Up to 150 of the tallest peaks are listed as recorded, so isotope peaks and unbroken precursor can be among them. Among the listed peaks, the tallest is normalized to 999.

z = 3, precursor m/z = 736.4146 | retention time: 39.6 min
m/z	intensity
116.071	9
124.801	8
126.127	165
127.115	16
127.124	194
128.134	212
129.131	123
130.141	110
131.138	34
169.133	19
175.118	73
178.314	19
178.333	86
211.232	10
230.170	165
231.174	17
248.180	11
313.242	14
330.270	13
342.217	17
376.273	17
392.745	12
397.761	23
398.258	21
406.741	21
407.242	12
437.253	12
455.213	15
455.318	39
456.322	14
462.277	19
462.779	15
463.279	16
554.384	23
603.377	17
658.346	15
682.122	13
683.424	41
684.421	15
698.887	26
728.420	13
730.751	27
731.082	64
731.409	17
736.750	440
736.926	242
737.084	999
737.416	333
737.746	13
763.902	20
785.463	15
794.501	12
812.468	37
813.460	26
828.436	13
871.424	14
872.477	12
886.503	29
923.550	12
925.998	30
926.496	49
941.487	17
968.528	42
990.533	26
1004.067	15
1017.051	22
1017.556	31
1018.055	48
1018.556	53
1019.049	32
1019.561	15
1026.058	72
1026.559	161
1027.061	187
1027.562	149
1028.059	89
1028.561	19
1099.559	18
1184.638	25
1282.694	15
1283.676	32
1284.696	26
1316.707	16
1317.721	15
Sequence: K[TMT6plex]PVEELTEEEK[TMT6plex]YVR (95%)
Modifications: a TMT 6/10/11-plex tag on K1 and a TMT 6/10/11-plex tag on K11
Formula: C93[13C]8H165N21[15N]2O31
Precursor mass error: -1.4 ppm
Backbone bonds with an ion: 9 of 13
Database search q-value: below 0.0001
From protein: Small ribosomal subunit protein uS7m (MRPS7, Q9Y2R9)
Residues: 53-66
Protein's organism: Homo sapiens
Measured neutral mass: 2206.222 Da
Residues the ladder does not order: K1-P2, T7-E9, Y12-V13
Peak identities: 128.134 reporter | 127.124 reporter | 126.127 reporter | 230.170 cleaved tag | 129.131 reporter | 130.141 reporter | 175.118 y1 | 731.082 parent-NH3(3+) M+1 | 1018.556 b13(2+) M+3 | 1018.055 b13(2+) M+2 | 683.424 b4 | 455.318 b2 | 812.468 b5 | 131.138 reporter | 1017.556 b13(2+) M+1 | 730.751 parent-NH3(3+) | 1284.696 b9 | 397.761 y4(2+) | 554.384 b3 | 1017.051 b13(2+) | 406.741 b5(2+) | 462.277 y5(2+) | 231.174 cleaved tag M+1 | 342.217 b4(2+) | 463.279 y5(2+) M+2 | 1282.694 y8 | 455.213 int. PVEE | 684.421 b4 M+1 | 462.779 y5(2+) M+1 | 456.322 b2 M+1 | 330.270 a1 | 407.242 b5(2+) M+1 | 923.550 y5 | 794.501 y4 | 437.253 y3

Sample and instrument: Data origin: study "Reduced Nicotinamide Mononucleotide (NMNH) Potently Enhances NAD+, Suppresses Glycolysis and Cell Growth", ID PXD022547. Organism(s): Homo sapiens. Sample details: material: cultured cells. Proteolysis: trypsin. Spectra were acquired by HCD fragmentation; the instrument was Orbitrap Fusion Lumos.